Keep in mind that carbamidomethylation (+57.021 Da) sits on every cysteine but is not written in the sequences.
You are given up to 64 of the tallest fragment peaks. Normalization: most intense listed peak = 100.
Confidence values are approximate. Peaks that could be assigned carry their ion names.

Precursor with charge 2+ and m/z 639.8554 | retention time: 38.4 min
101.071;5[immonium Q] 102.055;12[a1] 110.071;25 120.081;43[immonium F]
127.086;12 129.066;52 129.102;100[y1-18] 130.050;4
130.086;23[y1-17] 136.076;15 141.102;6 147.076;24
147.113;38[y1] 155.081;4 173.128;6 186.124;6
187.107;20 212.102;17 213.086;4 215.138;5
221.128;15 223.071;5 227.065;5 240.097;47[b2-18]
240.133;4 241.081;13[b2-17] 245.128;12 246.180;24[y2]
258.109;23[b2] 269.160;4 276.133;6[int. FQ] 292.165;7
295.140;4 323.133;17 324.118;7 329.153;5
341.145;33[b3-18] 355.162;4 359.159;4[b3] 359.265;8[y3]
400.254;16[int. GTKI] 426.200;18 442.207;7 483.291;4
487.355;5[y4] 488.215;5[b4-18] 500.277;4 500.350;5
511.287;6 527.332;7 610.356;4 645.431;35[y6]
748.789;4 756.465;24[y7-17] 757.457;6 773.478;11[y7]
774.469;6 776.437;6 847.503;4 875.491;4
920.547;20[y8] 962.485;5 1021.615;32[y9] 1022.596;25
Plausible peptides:
1) EQTFQGTKIVK (0.99)
PTMs: none | Error: -1.3 ppm | Share of listed intensity explained: 57% | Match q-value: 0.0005 | Protein match: Acetylglutamate kinase (argB, P68729) | Organism: Bacillus subtilis | Observed mass: 1277.696 Da | Peptide ends: one end was not made by the enzyme | Order taken from the database: E1-Q2, G6-T7

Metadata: Organism of origin: Bacillus subtilis subsp. subtilis str. 168. Recorded for this sample: strain: 168 trp+; material: cells (intracellular proteins); extract: Lys-C digest; method: Q Exactive, HCD. For these spectra the fragmentation method was HCD.